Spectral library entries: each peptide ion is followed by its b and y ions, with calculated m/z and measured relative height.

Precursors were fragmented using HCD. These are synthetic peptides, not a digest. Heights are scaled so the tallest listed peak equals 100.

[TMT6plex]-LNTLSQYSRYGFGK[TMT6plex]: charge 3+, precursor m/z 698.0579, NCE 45
343.254	66	b1
376.276	67	y1
433.297	63	y2
457.297	63	b2
558.345	100	b3
580.366	29	y3
637.387	60	y4
646.862	4	b9++
671.429	50	b4
711.372	4	y10++
758.461	35	b5
800.450	47	y5
886.520	29	b6
1049.583	4	b7
1136.615	8	b8
1206.647	6	y8
1421.737	8	y10
1534.822	6	y11

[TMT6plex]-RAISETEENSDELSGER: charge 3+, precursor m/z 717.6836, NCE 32
175.119	42	y1
193.639	5	b1++
229.158	4	b2++
285.700	6	b3++
304.162	3	y2
329.216	7	b4++
361.183	18	y3
386.271	4	b1
393.737	46	b5++
444.261	27	b6++
448.215	52	y4
457.308	1	b2
503.725	1	y9++
508.782	88	b7++
561.299	48	y5
570.393	5	b3
573.304	100	b8++
630.325	73	b9++
657.424	3	b4
673.841	24	b10++
690.342	72	y6
731.355	100	b11++
786.467	12	b5
795.876	61	b12++
805.369	44	y7
852.418	18	b13++
887.515	5	b6
892.401	51	y8
895.934	8	b14++
924.445	4	b15++
988.966	17	b16++
1006.444	47	y9
1016.557	14	b7
1135.486	26	y10
1145.600	10	b8
1259.643	4	b9
1264.529	8	y11
1365.576	8	y12
1461.702	1	b11
1494.619	2	y13
1581.651	1	y14
1590.745	2	b12

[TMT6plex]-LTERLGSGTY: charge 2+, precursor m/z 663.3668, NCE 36
182.081	71	y1
283.129	44	y2
340.150	4	y3
343.254	63	b1
421.768	6	b5++
427.182	1	y4
444.302	40	b2
450.279	13	b6++
484.204	4	y5
493.795	14	b7++
522.306	23	b8++
572.830	56	b9++
573.345	79	b3
597.288	6	y6
729.446	6	b4
753.389	56	y7
899.551	3	b6
983.479	100	y9
1043.605	6	b8
1144.652	3	b9

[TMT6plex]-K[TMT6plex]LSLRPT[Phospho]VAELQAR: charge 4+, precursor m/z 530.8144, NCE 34
175.119	44	y1
246.156	6	y2
294.218	13	b1++
350.760	6	b2++
352.915	40	b5+++
374.215	13	y3
385.266	6	b6+++
394.276	14	b3++
445.604	9	b7+++
450.818	16	b4++
478.626	6	b8+++
487.299	54	y4
502.305	100	b9+++
528.868	17	b5++
545.320	41	b10+++
583.014	20	b11+++
616.341	48	y5
625.701	16	b12+++
687.378	64	y6
717.436	13	b8++
786.447	47	y7
817.476	7	b10++

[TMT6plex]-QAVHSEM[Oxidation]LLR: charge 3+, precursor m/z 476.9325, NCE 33
175.119	19	y1
288.203	5	y2
333.200	43	b4++
358.229	13	b1
376.716	19	b5++
401.287	9	y3
429.266	61	b2
441.238	16	b6++
451.232	17	y7++
514.755	17	b7++
528.334	100	b3
548.323	7	y4
571.297	7	b8++
665.393	4	b4
677.365	7	y5
764.397	19	y6
901.456	4	y7

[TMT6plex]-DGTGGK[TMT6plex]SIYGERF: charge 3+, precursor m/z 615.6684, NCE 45
166.086	14	y1
226.119	11	y3++
322.187	52	y2
345.197	84	b1
402.219	23	b2
451.230	4	y3
487.787	44	b6++
503.266	27	b3
508.251	17	y4
531.303	100	b7++
560.288	15	b4
587.845	33	b8++
617.309	18	b5
669.377	17	b9++
671.315	18	y5
671.869	8	y10++
697.888	10	b10++
750.904	20	y12++
762.409	21	b11++
784.399	10	y6
871.431	15	y7

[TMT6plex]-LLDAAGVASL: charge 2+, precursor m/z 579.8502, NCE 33
132.102	8	y1
219.134	29	y2
290.171	5	y3
343.254	1	b1
456.338	2	b2
571.365	9	b3
642.402	12	b4
713.440	12	b5
770.461	100	b6
869.529	32	b7
940.567	17	b8
1027.599	1	b9